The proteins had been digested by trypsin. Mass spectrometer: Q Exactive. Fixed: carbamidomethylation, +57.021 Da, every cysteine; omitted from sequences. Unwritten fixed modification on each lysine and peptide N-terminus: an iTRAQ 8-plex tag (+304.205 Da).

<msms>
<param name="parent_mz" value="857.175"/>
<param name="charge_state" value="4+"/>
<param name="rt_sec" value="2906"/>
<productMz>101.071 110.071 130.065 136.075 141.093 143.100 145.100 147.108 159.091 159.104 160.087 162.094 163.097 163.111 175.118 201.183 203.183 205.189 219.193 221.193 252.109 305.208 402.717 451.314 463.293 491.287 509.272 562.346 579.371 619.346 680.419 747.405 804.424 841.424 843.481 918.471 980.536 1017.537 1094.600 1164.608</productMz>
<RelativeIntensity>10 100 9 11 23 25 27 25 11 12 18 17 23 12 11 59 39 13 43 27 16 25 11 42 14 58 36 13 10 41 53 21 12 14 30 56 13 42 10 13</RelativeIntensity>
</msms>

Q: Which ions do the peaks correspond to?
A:
mz,ion
451.31,y1+
579.37,y2+
680.42,y3+
843.48,y4+
980.54,y5+
841.42,y11++
491.29,b1+
619.35,b2+
747.41,b3+
804.42,b4+
918.47,b5+
1017.54,b6+
1164.61,b7+
562.35,y2-NH3+
463.29,a1+
252.11,HN internal
101.07,Q immonium
110.07,H immonium
136.08,Y immonium
159.09,W immonium
305.21,intact tag

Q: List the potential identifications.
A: WQQGNVFSCSVM(+15.99)HEALHNHYTQK
Confidence in the match: strong
Not ruled out: none